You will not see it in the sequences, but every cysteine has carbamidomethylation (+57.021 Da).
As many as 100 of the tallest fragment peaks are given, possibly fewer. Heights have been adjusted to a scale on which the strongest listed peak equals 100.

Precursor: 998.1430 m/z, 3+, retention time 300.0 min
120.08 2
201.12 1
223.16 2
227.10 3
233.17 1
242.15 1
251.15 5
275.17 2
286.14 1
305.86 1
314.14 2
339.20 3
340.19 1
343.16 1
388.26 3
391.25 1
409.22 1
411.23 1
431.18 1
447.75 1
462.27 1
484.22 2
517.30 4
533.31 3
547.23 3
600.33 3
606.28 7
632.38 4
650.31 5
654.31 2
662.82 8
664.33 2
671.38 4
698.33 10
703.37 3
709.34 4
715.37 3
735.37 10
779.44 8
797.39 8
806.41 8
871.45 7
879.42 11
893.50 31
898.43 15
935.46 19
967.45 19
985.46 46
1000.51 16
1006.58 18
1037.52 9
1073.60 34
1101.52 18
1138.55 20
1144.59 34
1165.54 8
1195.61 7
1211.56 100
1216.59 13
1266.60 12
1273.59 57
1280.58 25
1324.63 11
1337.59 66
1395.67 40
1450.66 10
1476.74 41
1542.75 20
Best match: HIPAACFTSPEIAFIGDTEEAAM(ox)ELGAK
Match confidence: 99%
Alternative assignments: none found
Elemental formula: C131H202N32O44S2; Monoisotopic mass: 2991.3994 Da; Share of listed intensity explained: 64%; Backbone bonds with an ion: 19 of 27; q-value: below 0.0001; Residues the ladder does not order: H1-I2, P3-C6, P10-E11, T18-E19, G26-K28
Fragment assignments:
m/z 120.08: Imm-F
m/z 201.12: y2-NH3
m/z 223.16: a2
m/z 227.10: int(PE)
m/z 242.15: int(LGA)
m/z 251.15: b2
m/z 275.17: y3
m/z 286.14: int(TSP)
m/z 314.14: int(SPE)
m/z 340.19: int(PEI)
m/z 388.26: y4
m/z 411.23: int(PEIA)
m/z 484.22: b9-H2O^2
m/z 517.30: y5
m/z 600.33: y6-CH4SO
m/z 606.28: b11^2
m/z 650.31: b6
m/z 662.82: b12^2
m/z 664.33: y6
m/z 671.38: int(PEIAFI)
m/z 698.33: b13^2
m/z 735.37: y7
m/z 797.39: b7
m/z 806.41: y8
m/z 871.45: y9-CH4SO
m/z 898.43: b8
m/z 935.46: y9
m/z 967.45: b9-H2O
m/z 985.46: b9
m/z 1165.54: y11
m/z 1211.56: b11
m/z 1273.59: y13-CH4SO
m/z 1280.58: y12
m/z 1324.63: b12
m/z 1337.59: y13
m/z 1395.67: b13
m/z 1450.66: y14
m/z 1542.75: b14

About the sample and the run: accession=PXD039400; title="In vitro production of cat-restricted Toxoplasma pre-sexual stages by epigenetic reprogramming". Organisms in this study: Homo sapiens and Toxoplasma gondii RH. Recorded for this sample: strain: RH AP2XII-1 mAID / AP2XI-2 mAID; material: infected human foreskin fibroblast cells; genotype: AP2XII-1 and AP2XI-2 conditional double knockdown (auxin-inducible degron); treatment: indole-3-acetic acid (AP2 depletion); time: 48 h; medium: DMEM with 10% fetal bovine serum. Digestion was done with trypsin. MS instrument: Q Exactive HF.